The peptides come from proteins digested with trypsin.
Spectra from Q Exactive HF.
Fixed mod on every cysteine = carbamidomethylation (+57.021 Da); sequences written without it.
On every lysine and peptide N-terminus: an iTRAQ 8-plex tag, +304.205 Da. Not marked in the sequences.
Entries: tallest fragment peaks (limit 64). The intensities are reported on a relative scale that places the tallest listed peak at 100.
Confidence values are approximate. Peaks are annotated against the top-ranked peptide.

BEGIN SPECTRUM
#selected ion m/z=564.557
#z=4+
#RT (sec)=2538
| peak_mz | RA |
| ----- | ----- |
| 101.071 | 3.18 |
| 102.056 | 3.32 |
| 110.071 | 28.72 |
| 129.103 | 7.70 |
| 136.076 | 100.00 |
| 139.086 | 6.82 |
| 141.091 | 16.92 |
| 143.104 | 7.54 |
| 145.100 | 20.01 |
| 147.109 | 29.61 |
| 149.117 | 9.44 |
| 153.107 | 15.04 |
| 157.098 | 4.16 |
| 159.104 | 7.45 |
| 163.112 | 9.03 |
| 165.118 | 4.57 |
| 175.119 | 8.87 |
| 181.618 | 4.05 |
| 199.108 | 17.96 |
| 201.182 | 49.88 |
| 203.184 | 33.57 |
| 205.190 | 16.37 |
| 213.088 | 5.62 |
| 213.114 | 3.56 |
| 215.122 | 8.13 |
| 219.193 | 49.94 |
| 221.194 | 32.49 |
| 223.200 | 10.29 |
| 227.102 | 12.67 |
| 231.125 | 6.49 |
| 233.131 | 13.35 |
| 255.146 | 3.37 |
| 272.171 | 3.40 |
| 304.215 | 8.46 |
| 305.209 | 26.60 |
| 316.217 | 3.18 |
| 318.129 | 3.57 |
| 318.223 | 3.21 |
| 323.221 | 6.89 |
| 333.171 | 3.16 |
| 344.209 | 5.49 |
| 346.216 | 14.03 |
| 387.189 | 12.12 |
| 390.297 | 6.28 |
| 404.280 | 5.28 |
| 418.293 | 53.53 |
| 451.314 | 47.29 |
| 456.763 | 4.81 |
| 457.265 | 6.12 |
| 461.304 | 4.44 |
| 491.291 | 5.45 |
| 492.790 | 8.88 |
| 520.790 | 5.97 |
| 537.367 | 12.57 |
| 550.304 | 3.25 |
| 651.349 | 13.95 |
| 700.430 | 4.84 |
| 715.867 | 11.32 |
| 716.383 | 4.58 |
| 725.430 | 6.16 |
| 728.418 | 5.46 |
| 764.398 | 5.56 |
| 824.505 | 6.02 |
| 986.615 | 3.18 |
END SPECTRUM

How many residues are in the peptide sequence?
Length: 13 residues.

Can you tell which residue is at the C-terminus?
Lysine, written K.

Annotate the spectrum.
  451.314 y(1)
  304.215 y(2) 2+
  492.790 y(5) 2+
  550.304 y(6) 2+
  651.349 y(8) 2+
  715.867 y(9) 2+
  764.398 y(10) 2+
  418.293 b(1)
  728.418 b(3)
  390.297 a(1)
  537.367 a(2)
  700.430 a(3)
  318.129 int(TTD)
  102.056 imm. E
  136.076 imm. Y
  305.209 intact tag

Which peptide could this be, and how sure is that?
IFYPETTDVYDRK
Est. probability: 0.99

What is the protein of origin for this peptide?
IQ motif containing GTPase activating protein 2 (IQGAP2, A0A452FGP1), residues 132 to 144.